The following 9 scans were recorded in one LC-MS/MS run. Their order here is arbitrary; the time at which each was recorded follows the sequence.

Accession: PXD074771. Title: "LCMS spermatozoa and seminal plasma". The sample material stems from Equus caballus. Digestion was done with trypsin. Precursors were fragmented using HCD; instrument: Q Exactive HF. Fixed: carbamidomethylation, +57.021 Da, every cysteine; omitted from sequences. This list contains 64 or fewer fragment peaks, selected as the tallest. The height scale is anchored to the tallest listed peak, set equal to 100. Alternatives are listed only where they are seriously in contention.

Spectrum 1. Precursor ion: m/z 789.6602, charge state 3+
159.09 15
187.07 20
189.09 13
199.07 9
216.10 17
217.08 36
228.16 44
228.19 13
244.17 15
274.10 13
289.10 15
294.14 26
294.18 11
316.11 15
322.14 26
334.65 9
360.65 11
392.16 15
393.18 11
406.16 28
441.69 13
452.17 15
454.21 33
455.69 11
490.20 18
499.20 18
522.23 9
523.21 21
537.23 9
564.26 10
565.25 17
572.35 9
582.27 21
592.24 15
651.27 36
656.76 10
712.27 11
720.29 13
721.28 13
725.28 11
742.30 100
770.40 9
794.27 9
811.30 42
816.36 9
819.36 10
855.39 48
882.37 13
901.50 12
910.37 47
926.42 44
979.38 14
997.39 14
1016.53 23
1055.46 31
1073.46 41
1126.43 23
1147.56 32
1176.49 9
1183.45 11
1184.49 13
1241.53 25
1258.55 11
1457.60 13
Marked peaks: {"y2": 294.18, "y3": 454.21, "y4": 582.27, "y5": 742.30, "y6": 855.39, "y7": 926.42, "y8": 1055.46, "y9": 1184.49, "y10": 1241.53, "y12": 1457.60, "b4": 452.17, "b5": 523.21, "b6": 651.27, "b7": 811.30, "b7++": 406.16, "b8": 910.37, "b8++": 455.69, "b9": 997.39, "b9++": 499.20, "b10": 1126.43, "b11": 1183.45, "b11++": 592.24, "b12++": 656.76, "b13++": 721.28, "y4-H2O": 564.26, "y4-NH3": 565.25, "y5-NH3": 725.28, "y12-H2O++": 720.29, "b7-NH3": 794.27, "b9-H2O": 979.38, "b9-H2O++": 490.20, "b13-H2O++": 712.27, "a8": 882.37, "int EG": 187.07, "int SE-CO": 189.09, "int SE-H2O": 199.07, "int SE": 217.08, "int SEG": 274.10, "int QC": 289.10, "int EGE": 316.11}
Top candidate: CGPHAQCVSEGEEAICQCFK
Estimated probability: 99%
Retention time: 31.0 min

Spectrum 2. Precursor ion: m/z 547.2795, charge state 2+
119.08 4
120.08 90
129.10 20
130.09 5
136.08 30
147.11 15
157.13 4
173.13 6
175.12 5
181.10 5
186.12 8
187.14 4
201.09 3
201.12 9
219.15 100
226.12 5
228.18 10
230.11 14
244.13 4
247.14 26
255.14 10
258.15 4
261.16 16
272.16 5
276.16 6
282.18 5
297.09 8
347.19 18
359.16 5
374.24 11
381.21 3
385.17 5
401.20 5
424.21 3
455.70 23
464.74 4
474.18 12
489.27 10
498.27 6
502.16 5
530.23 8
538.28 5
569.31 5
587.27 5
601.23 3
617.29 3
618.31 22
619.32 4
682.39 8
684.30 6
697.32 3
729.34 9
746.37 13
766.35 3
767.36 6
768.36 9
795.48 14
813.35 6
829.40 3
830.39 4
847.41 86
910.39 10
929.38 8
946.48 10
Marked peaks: {"y1": 147.11, "y2": 261.16, "y3": 374.24, "y4": 489.27, "y5": 618.31, "y6": 746.37, "y7": 847.41, "y7++": 424.21, "y8": 946.48, "b2": 247.14, "y1-H2O": 129.10, "y1-NH3": 130.09, "y2-NH3": 244.13, "y6-NH3": 729.34, "y7-H2O": 829.40, "y7-NH3": 830.39, "y8-H2O++": 464.74, "a2": 219.15, "precursor-H2O++": 538.28, "int VT-CO": 173.13, "int VT": 201.12, "int TQ": 230.11, "int TQE": 359.16, "int TQED": 474.18, "imm F": 120.08}
Top candidate: FVTQEDLNK
Estimated probability: 99%
Retention time: 21.0 min

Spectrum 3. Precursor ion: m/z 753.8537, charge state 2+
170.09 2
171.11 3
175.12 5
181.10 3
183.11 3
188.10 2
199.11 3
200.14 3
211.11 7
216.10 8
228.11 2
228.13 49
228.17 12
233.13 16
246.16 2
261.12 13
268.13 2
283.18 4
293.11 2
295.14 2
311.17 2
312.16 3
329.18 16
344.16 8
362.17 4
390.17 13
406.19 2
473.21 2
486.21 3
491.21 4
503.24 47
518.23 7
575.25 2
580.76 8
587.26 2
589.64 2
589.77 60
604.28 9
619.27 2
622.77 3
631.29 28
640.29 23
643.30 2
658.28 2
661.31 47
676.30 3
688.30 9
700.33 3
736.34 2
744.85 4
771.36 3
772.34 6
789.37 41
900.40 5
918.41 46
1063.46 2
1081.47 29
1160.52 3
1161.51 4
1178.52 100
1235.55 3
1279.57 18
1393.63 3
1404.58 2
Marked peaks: {"y1": 175.12, "y2": 246.16, "y3": 406.19, "y4": 503.24, "y5": 604.28, "y6": 661.31, "y7": 789.37, "y8": 918.41, "y9": 1081.47, "y10": 1178.52, "y10++": 589.77, "y11": 1279.57, "y11++": 640.29, "y12": 1393.63, "b2": 228.13, "b3": 329.18, "y4-NH3": 486.21, "y5-NH3": 587.26, "y6-H2O": 643.30, "y7-H2O": 771.36, "y7-NH3": 772.34, "y8-H2O": 900.40, "y9-H2O": 1063.46, "y10-H2O": 1160.52, "y10-NH3": 1161.51, "y10-H2O++": 580.76, "y11-H2O++": 631.29, "y12-H2O++": 688.30, "b2-NH3": 211.11, "b3-H2O": 311.17, "b3-NH3": 312.16, "b6-H2O": 700.33, "a2": 200.14, "precursor-H2O++": 744.85, "int TP-CO": 171.11, "int TP-H2O": 181.10, "int NT-CO": 188.10, "int TP": 199.11, "int NT": 216.10, "int PY-CO": 233.13, "int PY": 261.12, "int YE": 293.11, "int TPY-H2O": 344.16, "int TPY": 362.17, "int PYE": 390.17, "int TPYE": 491.21, "int PYEQ": 518.23, "int PYEQGT": 676.30}
Top candidate: INTPYEQGTPCAR
Estimated probability: 99%
Retention time: 22.7 min

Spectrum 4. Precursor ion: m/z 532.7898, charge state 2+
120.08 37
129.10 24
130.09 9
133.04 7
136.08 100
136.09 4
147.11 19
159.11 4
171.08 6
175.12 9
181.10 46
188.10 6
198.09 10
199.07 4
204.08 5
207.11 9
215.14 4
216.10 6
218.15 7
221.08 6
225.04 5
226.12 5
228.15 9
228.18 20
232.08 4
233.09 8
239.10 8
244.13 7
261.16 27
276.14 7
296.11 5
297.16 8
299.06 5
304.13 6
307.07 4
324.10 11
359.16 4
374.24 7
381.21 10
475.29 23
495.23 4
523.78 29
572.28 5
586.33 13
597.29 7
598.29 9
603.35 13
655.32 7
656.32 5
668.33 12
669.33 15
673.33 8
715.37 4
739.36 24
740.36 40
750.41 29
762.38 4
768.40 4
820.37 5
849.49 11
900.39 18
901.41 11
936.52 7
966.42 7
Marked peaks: {"y1": 147.11, "y2": 261.16, "y3": 374.24, "y4": 475.29, "y5": 603.35, "y6": 750.41, "y7": 849.49, "y8": 936.52, "b2": 216.10, "y1-H2O": 129.10, "y1-NH3": 130.09, "y2-NH3": 244.13, "y5-NH3": 586.33, "b2-H2O": 198.09, "b2-NH3": 199.07, "b3-H2O": 297.16, "b5-H2O": 572.28, "b6-H2O": 673.33, "a2": 188.10, "precursor-H2O++": 523.78, "imm F": 120.08}
Top candidate: QSVFQTINK
Estimated probability: 99%
Probably mixed in: YCAATDYAK [z=2] - y2 218.15, b2 324.10, y3 381.21, y5 597.29, y6 668.33, y7 739.36
Retention time: 25.3 min

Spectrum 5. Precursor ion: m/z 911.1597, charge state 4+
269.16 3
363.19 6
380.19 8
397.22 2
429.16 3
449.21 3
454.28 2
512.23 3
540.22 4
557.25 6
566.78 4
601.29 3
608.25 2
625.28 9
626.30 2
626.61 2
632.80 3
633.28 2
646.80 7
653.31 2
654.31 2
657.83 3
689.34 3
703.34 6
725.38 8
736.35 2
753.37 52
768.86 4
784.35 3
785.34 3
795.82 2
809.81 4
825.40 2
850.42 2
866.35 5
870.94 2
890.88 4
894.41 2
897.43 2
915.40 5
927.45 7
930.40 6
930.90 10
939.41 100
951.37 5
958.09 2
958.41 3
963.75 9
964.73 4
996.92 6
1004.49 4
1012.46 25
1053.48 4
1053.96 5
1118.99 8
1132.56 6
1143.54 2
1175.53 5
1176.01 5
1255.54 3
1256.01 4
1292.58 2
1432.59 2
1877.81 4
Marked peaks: {"y4": 454.28, "y8": 927.45, "y10": 1143.54, "y12": 1432.59, "y13++": 785.34, "y15++": 890.88, "y16": 1877.81, "y16++": 939.41, "y16+++": 626.61, "y17++": 996.92, "y19++": 1118.99, "y20++": 1175.53, "y21++": 1255.54, "y25+++": 963.75, "b4": 397.22, "b5": 557.25, "b6": 654.31, "b7": 753.37, "b8": 850.42, "b10": 1004.49, "b11": 1132.56, "b11++": 566.78, "b12": 1292.58, "b12++": 646.80, "b13++": 703.34, "b14++": 768.86, "b15++": 825.40, "y16-H2O++": 930.40, "y16-NH3++": 930.90, "b4-NH3": 380.19, "b5-NH3": 540.22, "b7-NH3": 736.35, "a7": 725.38, "int PGNC": 429.16, "int PGNCPV": 625.28, "int PPGQCL": 653.31}
Top candidate: KPGNCPVPPGQCLMLDPPNHCETDGQCQGHLK
Estimated probability: 99%
Retention time: 27.2 min

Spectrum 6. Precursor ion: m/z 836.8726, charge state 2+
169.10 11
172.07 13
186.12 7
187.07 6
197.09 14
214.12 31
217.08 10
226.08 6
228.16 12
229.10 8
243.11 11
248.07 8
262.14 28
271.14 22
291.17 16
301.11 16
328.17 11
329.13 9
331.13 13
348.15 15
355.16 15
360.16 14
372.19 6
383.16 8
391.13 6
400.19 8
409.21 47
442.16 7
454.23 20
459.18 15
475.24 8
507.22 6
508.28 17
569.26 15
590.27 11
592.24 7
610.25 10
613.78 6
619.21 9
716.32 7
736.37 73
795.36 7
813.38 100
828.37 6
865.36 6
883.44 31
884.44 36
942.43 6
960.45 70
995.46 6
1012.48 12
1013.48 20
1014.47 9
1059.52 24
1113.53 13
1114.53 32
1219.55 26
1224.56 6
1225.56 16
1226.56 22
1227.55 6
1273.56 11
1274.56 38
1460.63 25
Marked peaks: {"y2": 262.14, "y3": 409.21, "y4": 508.28, "y6": 736.37, "y7": 883.44, "y8": 1012.48, "y9": 1113.53, "y10": 1273.56, "b2": 214.12, "b3": 271.14, "b4": 400.19, "y8-NH3": 995.46, "b2-NH3": 197.09, "b4-NH3": 383.16, "a2": 186.12, "a4": 372.19, "precursor-NH3++": 828.37, "int NGE": 301.11, "int PMV": 328.17, "int ECT": 391.13, "int FPMV": 475.24, "int PMVFD": 590.27}
Top candidate: VNGECTEFPMVFDK
Estimated probability: 99%
Retention time: 38.3 min

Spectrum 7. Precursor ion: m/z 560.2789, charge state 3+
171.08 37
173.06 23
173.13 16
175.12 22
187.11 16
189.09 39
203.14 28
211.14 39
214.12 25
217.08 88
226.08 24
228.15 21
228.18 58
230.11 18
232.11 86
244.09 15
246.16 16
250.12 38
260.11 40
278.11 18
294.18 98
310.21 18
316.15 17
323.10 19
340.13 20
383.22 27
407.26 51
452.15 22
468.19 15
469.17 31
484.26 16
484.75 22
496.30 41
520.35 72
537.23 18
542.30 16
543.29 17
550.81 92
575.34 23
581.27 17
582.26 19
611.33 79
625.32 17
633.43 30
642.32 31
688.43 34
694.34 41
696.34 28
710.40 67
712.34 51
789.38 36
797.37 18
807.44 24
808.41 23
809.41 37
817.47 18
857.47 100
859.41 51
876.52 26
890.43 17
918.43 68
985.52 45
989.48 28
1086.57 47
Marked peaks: {"y1": 175.12, "y2": 246.16, "y3": 383.22, "y4": 496.30, "y5": 611.33, "y6": 710.40, "y7": 857.47, "y8": 985.52, "y9": 1086.57, "y10++": 625.32, "y13++": 789.38, "b2": 217.08, "b3": 316.15, "y8-H2O++": 484.26, "y8-NH3++": 484.75, "a2": 189.09}
Top candidate: TDVNYTQFVDLHAR
Estimated probability: 99%
Probably mixed in: QNNEILLFK [z=2] - y2 294.18, y3 407.26, y4 520.35, y5 633.43, y7 876.52
Retention time: 34.5 min

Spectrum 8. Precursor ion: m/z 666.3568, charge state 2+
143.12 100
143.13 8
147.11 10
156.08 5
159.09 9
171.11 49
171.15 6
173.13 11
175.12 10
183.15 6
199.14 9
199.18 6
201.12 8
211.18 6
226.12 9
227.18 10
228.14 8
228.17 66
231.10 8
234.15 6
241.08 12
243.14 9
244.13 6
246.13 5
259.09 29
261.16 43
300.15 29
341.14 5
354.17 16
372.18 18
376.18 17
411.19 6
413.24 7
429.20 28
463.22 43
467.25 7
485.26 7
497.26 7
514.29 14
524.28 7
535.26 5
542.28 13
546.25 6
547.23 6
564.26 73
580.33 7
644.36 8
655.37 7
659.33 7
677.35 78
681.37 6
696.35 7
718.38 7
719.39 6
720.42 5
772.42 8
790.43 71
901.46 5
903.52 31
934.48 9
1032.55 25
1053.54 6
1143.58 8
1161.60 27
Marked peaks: {"y1": 147.11, "y2": 261.16, "y3": 376.18, "y4": 463.22, "y5": 564.26, "y6": 677.35, "y7": 790.43, "y8": 903.52, "y9": 1032.55, "y10": 1161.60, "b2": 171.11, "b3": 300.15, "b4": 429.20, "b5": 542.28, "y2-NH3": 244.13, "y5-H2O": 546.25, "y5-NH3": 547.23, "y6-H2O": 659.33, "y7-H2O": 772.42, "b4-H2O": 411.19, "b10-H2O": 1053.54, "a2": 143.12, "a5": 514.29, "int LL-CO": 199.18, "int LL": 227.18, "int EE-CO": 231.10, "int EE-H2O": 241.08, "int IE": 243.14, "int EE": 259.09, "int IEE-H2O": 354.17, "int IEE": 372.18, "int IEEL": 485.26}
Top candidate: GIEELLLTSDNK
Estimated probability: 99%
Retention time: 39.5 min

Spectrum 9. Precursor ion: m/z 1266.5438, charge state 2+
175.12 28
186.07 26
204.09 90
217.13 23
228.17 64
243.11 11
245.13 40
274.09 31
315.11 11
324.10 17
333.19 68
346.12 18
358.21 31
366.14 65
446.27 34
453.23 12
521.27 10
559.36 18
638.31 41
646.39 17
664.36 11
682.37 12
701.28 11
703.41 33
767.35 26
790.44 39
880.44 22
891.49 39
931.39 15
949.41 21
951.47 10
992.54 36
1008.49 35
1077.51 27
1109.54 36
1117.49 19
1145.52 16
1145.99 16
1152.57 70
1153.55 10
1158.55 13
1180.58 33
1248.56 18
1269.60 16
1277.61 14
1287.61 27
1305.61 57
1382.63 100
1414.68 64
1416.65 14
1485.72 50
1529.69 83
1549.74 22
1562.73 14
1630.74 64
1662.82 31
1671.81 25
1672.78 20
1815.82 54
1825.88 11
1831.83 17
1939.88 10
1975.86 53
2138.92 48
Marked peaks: {"y1": 175.12, "y3": 453.23, "y5": 638.31, "y6": 767.35, "y7": 880.44, "y8": 951.47, "y9": 1008.49, "y10": 1109.54, "y11": 1180.58, "y13": 1414.68, "y14": 1485.72, "y15": 1671.81, "y16": 1831.83, "y18": 1975.86, "b2": 243.11, "int GPC": 315.11}
Top candidate: NQGPCGSCWAFSATGALEGQMFR
Estimated probability: 99%
Retention time: 45.5 min